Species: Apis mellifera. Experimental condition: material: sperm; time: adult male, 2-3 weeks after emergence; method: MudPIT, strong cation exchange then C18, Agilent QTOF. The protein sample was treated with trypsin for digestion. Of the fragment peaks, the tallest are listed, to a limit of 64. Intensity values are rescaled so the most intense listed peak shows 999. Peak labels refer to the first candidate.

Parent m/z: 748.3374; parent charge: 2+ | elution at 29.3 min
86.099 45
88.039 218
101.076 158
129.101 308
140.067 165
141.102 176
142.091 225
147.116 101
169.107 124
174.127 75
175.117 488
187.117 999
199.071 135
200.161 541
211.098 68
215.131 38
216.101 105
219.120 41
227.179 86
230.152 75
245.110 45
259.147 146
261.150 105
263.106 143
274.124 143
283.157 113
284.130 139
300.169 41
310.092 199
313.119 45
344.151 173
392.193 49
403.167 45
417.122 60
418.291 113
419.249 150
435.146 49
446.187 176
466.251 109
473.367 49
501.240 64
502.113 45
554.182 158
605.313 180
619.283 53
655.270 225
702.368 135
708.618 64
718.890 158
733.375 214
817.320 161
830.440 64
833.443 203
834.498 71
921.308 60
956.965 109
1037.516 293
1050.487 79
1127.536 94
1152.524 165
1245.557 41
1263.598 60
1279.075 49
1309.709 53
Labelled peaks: 175.117 is y1 +R; 419.249 is y3 +LM; 605.313 is y4 +W; 702.368 is y5 +P; 833.443 is y6 +M; 1037.516 is y8 +GF; 1152.524 is y9 +D; 344.151 is b3 +DVE; 1263.598 is y10-H2O; 88.039 is a1; 86.099 is immonium L/I
Peptide call: DVEDGFMPWLMR (very high)
Modified residues: none | Calculated monoisotopic mass: 1494.6636 Da | Mass error: -2.2 ppm | Bonds covered: 7 of 11 | Protein: Radial spoke head protein 3 homolog isoform X1 (LOC410202, A0A7M7R650) | Location: 497-508 | Measured neutral mass: 1494.660 Da | Cleavage: one end was not made by the enzyme